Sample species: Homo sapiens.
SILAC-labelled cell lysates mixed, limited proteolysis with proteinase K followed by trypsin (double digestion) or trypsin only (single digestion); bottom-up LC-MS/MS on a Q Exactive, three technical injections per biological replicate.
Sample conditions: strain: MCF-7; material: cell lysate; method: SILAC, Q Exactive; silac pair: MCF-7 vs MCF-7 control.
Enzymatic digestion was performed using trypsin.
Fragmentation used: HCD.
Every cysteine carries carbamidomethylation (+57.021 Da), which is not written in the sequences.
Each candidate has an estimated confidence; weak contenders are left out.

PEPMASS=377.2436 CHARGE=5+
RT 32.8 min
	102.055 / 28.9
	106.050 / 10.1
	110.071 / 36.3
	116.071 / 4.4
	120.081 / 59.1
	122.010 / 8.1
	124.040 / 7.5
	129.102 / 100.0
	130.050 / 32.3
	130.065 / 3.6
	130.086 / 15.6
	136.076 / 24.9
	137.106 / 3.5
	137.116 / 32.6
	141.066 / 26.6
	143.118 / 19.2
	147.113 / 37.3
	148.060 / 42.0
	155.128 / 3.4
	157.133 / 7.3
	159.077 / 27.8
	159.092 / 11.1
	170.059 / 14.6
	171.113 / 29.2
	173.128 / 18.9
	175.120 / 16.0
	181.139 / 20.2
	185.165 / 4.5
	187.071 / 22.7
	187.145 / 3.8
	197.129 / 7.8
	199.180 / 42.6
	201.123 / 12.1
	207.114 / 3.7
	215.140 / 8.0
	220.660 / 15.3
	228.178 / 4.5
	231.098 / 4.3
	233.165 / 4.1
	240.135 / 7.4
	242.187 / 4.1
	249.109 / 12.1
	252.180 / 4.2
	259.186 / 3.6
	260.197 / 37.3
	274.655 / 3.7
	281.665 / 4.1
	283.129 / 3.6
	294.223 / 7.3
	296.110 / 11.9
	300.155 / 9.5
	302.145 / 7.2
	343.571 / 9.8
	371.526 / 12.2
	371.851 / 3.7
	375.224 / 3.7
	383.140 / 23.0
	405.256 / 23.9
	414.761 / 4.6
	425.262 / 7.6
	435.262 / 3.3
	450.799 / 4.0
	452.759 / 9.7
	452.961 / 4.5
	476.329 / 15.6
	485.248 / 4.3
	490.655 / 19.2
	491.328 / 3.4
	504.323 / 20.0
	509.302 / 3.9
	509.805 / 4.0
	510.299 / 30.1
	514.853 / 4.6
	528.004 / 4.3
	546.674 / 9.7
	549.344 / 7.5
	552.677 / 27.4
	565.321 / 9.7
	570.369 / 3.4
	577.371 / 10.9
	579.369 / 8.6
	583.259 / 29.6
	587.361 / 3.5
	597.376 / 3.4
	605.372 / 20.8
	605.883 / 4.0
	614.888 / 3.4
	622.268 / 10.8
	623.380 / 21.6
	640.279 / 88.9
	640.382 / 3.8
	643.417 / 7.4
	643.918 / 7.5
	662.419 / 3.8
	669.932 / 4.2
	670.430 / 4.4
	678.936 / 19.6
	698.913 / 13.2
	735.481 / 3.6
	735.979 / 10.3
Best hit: LIGELAKEIRKKKDLK
Chance of being right: 0.99
PTMs: none
Formula: C85H156N24O23
Precursor error: +2.2 ppm
Explained intensity: 27%
Protein match: Protein S100-A13 (S100A13, Q99584)
Residues: 79-94
Taxon: Homo sapiens
Precursor neutral mass: 1881.182 Da
Order not shown by the fragments: G3-E4, I9-K13
Annotated peaks: 102.055 Imm-E; 129.102 y1-H2O; 130.086 y1-NH3; 147.113 y1; 199.180 a2; 242.187 y2-H2O; 260.197 y2; 343.571 y8+++; 375.224 y3; 452.961 y11+++; 490.655 y12+++; 514.853 y8++; 552.677 y14+++; 570.369 y9-H2O++; 579.369 y9++; 643.417 y10++; 643.918 y10++ M+1; 669.932 y11-H2O++; 670.430 y11-NH3++; 678.936 y11++; 735.481 y12++